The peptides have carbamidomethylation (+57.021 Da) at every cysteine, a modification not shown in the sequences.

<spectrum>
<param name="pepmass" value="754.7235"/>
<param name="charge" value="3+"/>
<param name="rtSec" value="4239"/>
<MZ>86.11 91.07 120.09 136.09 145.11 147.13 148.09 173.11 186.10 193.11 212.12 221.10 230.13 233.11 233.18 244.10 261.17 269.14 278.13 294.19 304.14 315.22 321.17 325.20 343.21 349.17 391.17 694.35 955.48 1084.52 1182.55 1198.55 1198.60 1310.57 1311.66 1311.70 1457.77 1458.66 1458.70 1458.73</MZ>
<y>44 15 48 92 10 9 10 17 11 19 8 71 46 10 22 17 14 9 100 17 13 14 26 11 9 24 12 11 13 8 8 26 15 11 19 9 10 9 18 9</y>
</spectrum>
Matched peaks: nothing assigned
Rank 1: unidentified
Neutral mass: 2261.149 Da

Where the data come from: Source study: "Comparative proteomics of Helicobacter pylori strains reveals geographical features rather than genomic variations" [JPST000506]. Digestion of the proteins employed trypsin. MS2 resolution: low (0.5 m/z tolerance).